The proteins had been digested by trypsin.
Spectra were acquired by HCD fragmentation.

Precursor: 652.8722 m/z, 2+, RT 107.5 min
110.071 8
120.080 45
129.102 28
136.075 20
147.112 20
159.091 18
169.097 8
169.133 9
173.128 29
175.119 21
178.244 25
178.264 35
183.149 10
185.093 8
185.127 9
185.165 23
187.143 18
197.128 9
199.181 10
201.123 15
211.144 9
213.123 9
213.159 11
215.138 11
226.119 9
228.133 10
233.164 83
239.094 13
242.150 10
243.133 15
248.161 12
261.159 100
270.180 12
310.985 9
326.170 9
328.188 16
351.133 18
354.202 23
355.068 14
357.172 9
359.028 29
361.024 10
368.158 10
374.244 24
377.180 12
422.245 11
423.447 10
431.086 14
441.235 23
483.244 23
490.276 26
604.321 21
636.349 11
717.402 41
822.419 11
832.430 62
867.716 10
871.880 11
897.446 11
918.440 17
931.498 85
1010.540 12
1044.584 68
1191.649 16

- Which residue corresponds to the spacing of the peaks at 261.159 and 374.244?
  The distance between the peaks is 113.085, which fits the residue mass of leucine or isoleucine (L/I), 113.084.

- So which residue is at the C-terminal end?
  Residue: arginine (R).

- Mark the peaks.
  175.119 y_1+ +R; 490.276 y_4+ +PFA; 604.321 y_5+ +N; 717.402 y_6+ +I; 832.430 y_7+ +D; 931.498 y_8+ +V; 1044.584 y_9+ +I; 1191.649 y_10+ +F; 261.159 b_2+ +IF; 374.244 b_3+ +I; 233.164 a_2+; 185.165 int. IV-CO; 213.159 int. IV; 228.133 int. IN; 328.188 int. IVD; 120.080 F immonium

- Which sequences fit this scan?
  IFIVDINPFAR
Posterior probability: 0.99

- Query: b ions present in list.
  b2 and b3.

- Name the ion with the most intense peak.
  The ion observed at m/z 261.159 is b_2+. It represents the first 2 residues (IF), charge 1+.

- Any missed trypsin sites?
  Zero missed sites.

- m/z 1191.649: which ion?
  Assignment for m/z 1191.649: y_10+, i.e. the last 10 residues (FIVDINPFAR), charge 1+.